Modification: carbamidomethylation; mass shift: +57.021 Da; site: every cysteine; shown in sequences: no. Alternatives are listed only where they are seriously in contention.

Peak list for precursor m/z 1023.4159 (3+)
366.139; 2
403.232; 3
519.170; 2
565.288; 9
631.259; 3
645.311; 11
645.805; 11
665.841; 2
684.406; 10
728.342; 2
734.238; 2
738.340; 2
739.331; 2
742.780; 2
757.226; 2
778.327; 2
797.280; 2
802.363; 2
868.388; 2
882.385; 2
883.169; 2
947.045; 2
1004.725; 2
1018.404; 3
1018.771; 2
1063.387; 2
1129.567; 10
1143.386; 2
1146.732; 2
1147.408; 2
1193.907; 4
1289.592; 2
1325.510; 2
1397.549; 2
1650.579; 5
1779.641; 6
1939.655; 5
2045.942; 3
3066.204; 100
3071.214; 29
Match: TEDGDLFCHDDCQGECPSCTPALQQK, 90%
Mods: only the fixed ones | Calculated mass: 3067.2052 Da | Share of listed intensity explained: 30% | Bond coverage: 11 of 25 | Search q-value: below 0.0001 | Observed mass: 3067.226 Da | Order not shown by the fragments: T1-L6, C8-D11, P17-T20, P21-L23, Q25-K26
Ions assigned:
| m/z | ion |
|---|---|
| 403.23 | y3 |
| 565.29 | y10^2 |
| 631.26 | b6 |
| 645.31 | y11^2 |
| 684.41 | y6 |
| 738.34 | y13^2 |
| 778.33 | b7 |
| 797.28 | b13^2 |
| 802.36 | y14^2 |
| 882.39 | y15^2 |
| 1129.57 | y10 |
| 1289.59 | y11 |
| 1397.55 | b24^2 |
| 1650.58 | b14 |
| 1779.64 | b15 |
| 1939.66 | b16 |

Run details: The proteins were cleaved with trypsin. The mass spectrometer used for acquisition was timsTOF Pro.